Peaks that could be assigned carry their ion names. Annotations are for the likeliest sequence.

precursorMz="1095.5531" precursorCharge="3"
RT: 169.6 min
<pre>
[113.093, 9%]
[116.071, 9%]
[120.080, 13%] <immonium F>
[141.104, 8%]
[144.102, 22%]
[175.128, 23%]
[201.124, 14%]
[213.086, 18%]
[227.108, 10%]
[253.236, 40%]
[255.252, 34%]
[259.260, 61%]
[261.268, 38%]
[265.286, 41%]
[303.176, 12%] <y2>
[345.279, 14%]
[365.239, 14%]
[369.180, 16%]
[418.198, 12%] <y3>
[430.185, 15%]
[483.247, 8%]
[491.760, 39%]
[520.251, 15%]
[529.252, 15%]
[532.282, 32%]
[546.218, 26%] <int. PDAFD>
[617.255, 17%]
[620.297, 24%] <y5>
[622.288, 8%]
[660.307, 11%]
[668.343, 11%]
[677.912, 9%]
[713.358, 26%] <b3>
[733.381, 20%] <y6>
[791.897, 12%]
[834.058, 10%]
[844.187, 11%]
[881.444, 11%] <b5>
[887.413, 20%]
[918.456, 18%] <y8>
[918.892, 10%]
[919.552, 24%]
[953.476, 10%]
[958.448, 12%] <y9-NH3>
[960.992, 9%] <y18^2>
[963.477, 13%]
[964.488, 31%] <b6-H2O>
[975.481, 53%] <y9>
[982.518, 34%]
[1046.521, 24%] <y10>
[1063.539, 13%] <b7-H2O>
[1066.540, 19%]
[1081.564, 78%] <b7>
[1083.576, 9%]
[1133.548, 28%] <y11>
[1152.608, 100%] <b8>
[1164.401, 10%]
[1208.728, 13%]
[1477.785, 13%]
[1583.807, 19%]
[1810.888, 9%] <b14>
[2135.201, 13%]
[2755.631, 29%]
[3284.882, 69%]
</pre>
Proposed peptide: (tmtpro)-YMNPATVAPDAFDIIDLSAGGQLTTDQR
Confidence in the match: confident
PTMs: a TMTpro tag on the N-terminus | Chemical formula: C137[13C]7H227N35[15N]2O48S | Monoisotopic mass: 3283.6355 Da | Explained intensity: 37% | Bond coverage: 14 of 27 | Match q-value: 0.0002 | Neutral mass: 3283.637 Da | Order not shown by the fragments: Y1-N3, P4-A5, T6-V7, P9-D10, A11-I14, I15-L17, G21-Q22, Q27-R28

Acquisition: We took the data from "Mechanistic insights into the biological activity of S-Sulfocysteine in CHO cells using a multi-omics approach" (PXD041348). The sample comes from Cricetulus griseus. Conditions of this sample: run type: fraction series; strain: CHO-K1 GS; material: cells; extract: tryptic peptides, high pH reversed-phase fraction; fraction: fraction 3. The enzyme used for digestion was trypsin. Data acquired on timsTOF Pro.